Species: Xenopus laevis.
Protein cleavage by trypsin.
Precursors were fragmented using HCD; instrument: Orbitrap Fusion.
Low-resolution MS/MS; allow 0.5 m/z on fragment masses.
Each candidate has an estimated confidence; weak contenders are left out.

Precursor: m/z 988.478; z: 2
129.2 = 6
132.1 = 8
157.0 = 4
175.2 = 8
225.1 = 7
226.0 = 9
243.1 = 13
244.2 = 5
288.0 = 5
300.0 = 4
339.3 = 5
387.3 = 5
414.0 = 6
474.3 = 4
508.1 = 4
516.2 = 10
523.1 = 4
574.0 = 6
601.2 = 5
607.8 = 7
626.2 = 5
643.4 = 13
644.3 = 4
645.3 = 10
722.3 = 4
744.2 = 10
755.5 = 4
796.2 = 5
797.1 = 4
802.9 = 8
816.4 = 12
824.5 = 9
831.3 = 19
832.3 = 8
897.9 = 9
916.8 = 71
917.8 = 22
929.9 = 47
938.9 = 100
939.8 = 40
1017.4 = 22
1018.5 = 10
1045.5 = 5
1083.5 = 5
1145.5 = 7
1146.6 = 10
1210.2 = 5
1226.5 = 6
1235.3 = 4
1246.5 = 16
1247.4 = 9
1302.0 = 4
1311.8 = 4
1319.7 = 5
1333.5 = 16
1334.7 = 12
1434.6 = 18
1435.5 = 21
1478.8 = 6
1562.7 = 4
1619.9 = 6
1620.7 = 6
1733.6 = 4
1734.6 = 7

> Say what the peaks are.
175.2 -> y1 +R | 387.3 -> y3 +IV | 516.2 -> y4 +E | 645.3 -> y5 +E | 744.2 -> y6 +V | 1017.4 -> y8 +WS | 1246.5 -> y10 +TQ | 1333.5 -> y11 +S | 1434.6 -> y12 +T | 1562.7 -> y13 +Q | 1619.9 -> y14 +G | 1733.6 -> y15 +N | 243.1 -> b2 +NQ | 414.0 -> b4 +NG | 643.4 -> b6 +QT | 157.0 -> y1-H2O | 225.1 -> b2-H2O | 226.0 -> b2-NH3 | 626.2 -> b6-NH3 | 831.3 -> y7 or b8 | 644.3 -> b6 13C | 1018.5 -> y8 13C | 1247.4 -> y10 13C | 1620.7 -> y14 13C

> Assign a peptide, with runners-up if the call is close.
1. NQNGQTSTQWSVEEIVR (almost certain, 99%)

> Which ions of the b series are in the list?
b2, b4 and b6.